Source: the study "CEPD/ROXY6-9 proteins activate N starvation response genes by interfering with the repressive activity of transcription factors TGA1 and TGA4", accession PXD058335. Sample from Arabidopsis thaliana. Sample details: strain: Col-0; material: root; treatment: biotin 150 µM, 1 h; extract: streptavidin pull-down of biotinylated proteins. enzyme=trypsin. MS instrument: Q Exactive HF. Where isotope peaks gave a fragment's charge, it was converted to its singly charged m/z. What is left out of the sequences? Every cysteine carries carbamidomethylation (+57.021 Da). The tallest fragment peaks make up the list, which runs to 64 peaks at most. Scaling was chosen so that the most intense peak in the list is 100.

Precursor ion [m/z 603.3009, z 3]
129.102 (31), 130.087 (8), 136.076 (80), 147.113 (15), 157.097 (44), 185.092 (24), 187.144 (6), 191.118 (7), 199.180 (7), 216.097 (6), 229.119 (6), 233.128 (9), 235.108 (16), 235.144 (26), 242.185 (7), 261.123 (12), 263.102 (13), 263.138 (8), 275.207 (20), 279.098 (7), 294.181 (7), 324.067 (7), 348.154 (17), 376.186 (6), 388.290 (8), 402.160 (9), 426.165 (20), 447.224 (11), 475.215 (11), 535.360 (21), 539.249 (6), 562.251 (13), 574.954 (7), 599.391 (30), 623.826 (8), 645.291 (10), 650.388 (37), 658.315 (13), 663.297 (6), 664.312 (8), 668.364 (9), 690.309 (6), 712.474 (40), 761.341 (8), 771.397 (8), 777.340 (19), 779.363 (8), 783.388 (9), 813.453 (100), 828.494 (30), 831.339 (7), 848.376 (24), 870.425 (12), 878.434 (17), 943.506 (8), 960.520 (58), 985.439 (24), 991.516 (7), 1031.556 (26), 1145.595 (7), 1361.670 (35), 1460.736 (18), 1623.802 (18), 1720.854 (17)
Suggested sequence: SPYVDTNAFYDFLKK, confident, 99%
Mods: none; Formula: C86H122N18O25; Error: -1.1 ppm; Precursor neutral mass: 1806.881 Da
Labelled peaks: 129.102 [y1-18], 130.087 [y1-17], 136.076 [imm. Y], 147.113 [y1], 157.097 [a2], 185.092 [b2], 216.097 [TN internal], 233.128 [PY-28 internal], 235.108 [DF-28 internal], 235.144 [YV-28 internal], 242.185 [LK internal], 261.123 [PY internal], 263.102 [DF internal], 263.138 [YV internal], 275.207 [y2], 279.098 [YD internal], 348.154 [b3], 376.186 [DFL internal], 388.290 [y3], 402.160 [DTNA internal], 426.165 [FYD internal], 447.224 [b4], 475.215 [PYVD internal], 535.360 [y4], 539.249 [YDFL internal], 562.251 [b5], 623.826 [y10^2], 645.291 [b6-18], 650.388 [y5], 663.297 [b6], 690.309 [PYVDTN internal], 777.340 [b7], 813.453 [y6], 848.376 [b8], 960.520 [y7], 1031.556 [y8], 1145.595 [y9], 1361.670 [y11], 1460.736 [y12], 1623.802 [y13], 1720.854 [y14]